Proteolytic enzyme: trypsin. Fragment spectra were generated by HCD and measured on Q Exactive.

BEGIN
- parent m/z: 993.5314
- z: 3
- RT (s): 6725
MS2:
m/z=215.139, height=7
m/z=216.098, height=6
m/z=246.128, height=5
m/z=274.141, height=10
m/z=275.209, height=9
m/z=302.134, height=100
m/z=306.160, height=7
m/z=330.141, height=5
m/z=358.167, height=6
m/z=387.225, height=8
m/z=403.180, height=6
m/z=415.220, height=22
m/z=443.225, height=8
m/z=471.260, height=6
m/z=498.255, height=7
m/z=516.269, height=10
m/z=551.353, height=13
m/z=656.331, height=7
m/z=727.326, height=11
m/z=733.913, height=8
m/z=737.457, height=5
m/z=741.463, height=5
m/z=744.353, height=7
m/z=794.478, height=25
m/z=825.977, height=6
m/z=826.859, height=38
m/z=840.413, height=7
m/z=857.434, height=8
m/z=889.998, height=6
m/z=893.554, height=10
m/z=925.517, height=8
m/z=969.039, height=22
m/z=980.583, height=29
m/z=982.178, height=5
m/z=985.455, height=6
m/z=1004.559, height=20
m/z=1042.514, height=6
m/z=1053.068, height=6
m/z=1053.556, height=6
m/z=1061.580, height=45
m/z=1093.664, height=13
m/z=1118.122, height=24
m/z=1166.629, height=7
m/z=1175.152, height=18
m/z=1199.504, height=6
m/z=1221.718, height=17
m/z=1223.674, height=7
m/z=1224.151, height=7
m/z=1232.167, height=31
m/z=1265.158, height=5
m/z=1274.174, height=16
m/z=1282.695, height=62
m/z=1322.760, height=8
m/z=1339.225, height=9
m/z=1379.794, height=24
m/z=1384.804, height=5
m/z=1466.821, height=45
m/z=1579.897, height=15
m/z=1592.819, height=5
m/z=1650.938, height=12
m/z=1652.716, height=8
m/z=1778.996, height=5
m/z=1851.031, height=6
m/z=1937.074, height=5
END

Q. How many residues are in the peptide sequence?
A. Residues: 30.

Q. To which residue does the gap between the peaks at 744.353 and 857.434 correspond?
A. The residue matching the gap of 113.081 is leucine or isoleucine (L/I), residue mass 113.084.

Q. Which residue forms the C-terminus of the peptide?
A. That is lysine (K).

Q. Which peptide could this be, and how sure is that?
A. SDVITNNLNASAQAISGTGALSVGSVYLKK (0.99)

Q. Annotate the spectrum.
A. int(IT) (215.139) | int(TN) (216.098) | a3 (274.141) | y2 (275.209) | b3 (302.134) | int(TNN) (330.141) | a4 (387.225) | b4 (415.220) | int(ITNN) (443.225) | b5-H2O (498.255) | b5 (516.269) | y4 (551.353) | b7-NH3 (727.326) | y15 2+ (733.913) | y6 (737.457) | b7 (744.353) | y7 (794.478) | y17 2+ (825.977) | b8-NH3 (840.413) | b8 (857.434) | y18 2+ (889.998) | y8 (893.554) | y19 2+ (925.517) | y20 2+ (969.039) | y9 (980.583) | y21 2+ (1004.559) | b10 (1042.514) | y22-NH3 2+ (1053.068) | y22 2+ (1061.580) | y10 (1093.664) | y23 2+ (1118.122) | y24-NH3 2+ (1166.629) | y24 2+ (1175.152) | y12 (1221.718) | y25-NH3 2+ (1223.674) | y25 2+ (1232.167) | y26-NH3 2+ (1274.174) | y26 2+ (1282.695) | y13 (1322.760) | y27 2+ (1339.225) | y14 (1379.794) | y15 (1466.821) | y16 (1579.897) | y17 (1650.938) | y18 (1778.996) | y20 (1937.074)